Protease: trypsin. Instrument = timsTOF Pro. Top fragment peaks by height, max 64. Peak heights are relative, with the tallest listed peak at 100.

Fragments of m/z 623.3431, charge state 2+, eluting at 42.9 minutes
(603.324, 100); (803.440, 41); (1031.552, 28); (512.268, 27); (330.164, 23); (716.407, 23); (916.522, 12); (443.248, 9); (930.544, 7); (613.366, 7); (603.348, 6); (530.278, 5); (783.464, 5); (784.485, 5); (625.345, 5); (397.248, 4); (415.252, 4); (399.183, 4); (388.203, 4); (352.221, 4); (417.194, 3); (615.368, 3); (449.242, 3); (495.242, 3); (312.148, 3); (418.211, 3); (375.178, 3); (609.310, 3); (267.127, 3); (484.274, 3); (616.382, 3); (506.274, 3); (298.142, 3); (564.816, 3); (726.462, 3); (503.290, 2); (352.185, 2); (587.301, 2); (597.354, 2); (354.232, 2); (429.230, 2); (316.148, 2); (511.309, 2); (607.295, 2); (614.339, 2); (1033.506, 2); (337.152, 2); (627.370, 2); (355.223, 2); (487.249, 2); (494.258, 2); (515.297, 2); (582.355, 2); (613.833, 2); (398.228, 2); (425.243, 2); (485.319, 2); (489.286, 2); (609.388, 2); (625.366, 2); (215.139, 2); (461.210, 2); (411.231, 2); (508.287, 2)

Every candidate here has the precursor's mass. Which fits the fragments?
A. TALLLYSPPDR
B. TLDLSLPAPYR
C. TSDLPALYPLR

B: TLDLSLPAPYR.

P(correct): 0.99
Fragment matches:
m/z 603.324: y5
m/z 803.440: y7
m/z 1031.552: y9
m/z 512.268: b5-H2O
m/z 330.164: b3
m/z 716.407: y6
m/z 916.522: y8
m/z 443.248: b4
m/z 530.278: b5
m/z 415.252: a4
m/z 418.211: y3-NH3
m/z 506.274: y4
m/z 298.142: int DLS-H2O
m/z 316.148: int DLS
m/z 614.339: precursor-H2O++
m/z 425.243: b4-H2O
m/z 215.139: b2